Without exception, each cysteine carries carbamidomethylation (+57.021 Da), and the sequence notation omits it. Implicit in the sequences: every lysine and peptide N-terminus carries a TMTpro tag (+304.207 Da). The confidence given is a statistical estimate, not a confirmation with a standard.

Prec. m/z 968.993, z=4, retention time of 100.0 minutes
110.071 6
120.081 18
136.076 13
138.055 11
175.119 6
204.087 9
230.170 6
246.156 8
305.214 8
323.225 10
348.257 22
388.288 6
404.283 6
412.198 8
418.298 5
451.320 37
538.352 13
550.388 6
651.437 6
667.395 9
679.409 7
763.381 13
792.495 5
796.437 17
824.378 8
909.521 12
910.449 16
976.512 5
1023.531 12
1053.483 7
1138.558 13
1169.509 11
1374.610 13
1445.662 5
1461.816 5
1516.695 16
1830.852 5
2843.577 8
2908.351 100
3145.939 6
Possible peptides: {"M[Oxidation]NEETGADYLAPWQLAQVADGGGLGVIEESK": "low, 60%", "something else": "low, 40%"}
Neutral mass: 3871.943 Da
Ions assigned:
451.320,y1 +K
538.352,y2 +S
667.395,y3 +E
796.437,y4 +E
909.521,y5 +I
824.378,b4
1053.483,b7 +TGA
412.198,int PWQ
136.076,imm Y
305.214,tag ion

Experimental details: Sample organism: Rattus norvegicus. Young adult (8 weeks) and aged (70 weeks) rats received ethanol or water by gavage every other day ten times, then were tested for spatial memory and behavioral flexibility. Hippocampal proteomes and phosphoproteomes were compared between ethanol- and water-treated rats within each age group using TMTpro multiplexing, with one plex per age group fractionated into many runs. Recorded for this sample: material: hippocampus; time: aged (70 weeks old at start); tmt mix: ethanol gavage and water gavage rats; fraction: 19. The enzyme used for digestion was trypsin. Instrument = Q Exactive HF.